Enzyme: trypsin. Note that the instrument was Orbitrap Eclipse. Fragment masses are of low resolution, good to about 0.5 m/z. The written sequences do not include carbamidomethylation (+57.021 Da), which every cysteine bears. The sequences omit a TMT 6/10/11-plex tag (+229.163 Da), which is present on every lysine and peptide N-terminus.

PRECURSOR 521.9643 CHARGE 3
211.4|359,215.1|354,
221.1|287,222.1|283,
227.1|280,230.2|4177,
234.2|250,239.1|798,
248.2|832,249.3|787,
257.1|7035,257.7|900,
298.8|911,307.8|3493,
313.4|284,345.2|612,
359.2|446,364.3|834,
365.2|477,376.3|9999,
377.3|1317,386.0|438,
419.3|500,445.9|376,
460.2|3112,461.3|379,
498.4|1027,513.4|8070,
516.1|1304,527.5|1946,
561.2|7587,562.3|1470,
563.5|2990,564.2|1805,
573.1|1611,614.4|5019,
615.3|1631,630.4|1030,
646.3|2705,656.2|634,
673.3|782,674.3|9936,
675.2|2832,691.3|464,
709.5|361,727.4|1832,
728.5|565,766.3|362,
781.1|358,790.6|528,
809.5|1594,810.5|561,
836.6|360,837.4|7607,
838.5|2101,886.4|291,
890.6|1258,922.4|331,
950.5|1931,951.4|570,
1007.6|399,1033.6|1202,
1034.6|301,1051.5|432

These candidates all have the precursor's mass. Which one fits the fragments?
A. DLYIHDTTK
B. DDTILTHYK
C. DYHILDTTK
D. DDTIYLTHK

Choice D (DDTIYLTHK).

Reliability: near certain
Annotation: 376.3: y1, 674.3: b4, 513.4: y2, 837.4: b5, 561.2: b3, 257.1: y2^2+, 614.4: y3, 307.8: y3^2+, 460.2: b2, 675.2: b4 13C, 838.5: b5 13C, 950.5: b6, 727.4: y4, 615.3: y3 13C, 562.3: b3 13C, 377.3: y1 13C, 516.1: precursor-18^3+, 890.6: y5, 1033.6: b7-18, 364.3: y4^2+, 345.2: b1, 951.4: b6 13C, 728.5: y4 13C, 419.3: b5^2+, 1051.5: b7, 461.3: b2 13C, 445.9: y5^2+, 709.5: y4-18, 1034.6: b7-18 13C